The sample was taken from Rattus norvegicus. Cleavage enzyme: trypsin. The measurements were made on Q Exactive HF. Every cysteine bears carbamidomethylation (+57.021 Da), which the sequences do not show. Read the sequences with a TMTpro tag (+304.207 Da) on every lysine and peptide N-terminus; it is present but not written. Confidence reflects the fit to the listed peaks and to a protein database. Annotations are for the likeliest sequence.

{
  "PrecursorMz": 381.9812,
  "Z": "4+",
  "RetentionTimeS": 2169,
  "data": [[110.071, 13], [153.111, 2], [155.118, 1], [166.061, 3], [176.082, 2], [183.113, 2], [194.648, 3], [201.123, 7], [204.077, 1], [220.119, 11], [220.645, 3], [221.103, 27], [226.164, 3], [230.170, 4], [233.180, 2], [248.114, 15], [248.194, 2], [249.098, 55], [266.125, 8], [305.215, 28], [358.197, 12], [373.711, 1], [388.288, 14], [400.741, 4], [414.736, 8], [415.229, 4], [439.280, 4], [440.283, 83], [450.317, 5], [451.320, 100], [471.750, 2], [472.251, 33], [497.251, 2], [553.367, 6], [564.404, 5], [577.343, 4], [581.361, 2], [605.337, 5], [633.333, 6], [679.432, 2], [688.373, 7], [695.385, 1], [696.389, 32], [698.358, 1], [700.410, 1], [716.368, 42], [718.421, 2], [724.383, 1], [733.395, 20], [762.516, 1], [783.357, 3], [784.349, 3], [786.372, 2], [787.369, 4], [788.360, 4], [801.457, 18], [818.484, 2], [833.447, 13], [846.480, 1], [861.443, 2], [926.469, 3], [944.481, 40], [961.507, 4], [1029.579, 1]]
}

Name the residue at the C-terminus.
Residue: lysine (K).

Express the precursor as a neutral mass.
The value is 1523.896 Da, the product of (m/z − 1.00728) and 4.

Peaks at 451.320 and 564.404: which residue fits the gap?
Subtraction gives 113.084, which matches the residue mass of leucine or isoleucine (L/I) (113.084).

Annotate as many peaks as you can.
110.07: immonium H, 226.16: y1(2+), 305.22: intact tag, 358.20: b3-H2O(2+), 414.74: b4-H2O(2+), 415.23: b4-NH3(2+), 451.32: y1, 472.25: b5-H2O(2+), 564.40: y2, 679.43: y3, 716.37: b3-NH3, 733.40: b3, 818.48: a4, 846.48: b4, 944.48: b5-NH3, 961.51: b5

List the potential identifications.
QHYIDLK
Reliability: probable

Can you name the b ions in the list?
b3, b4 and b5.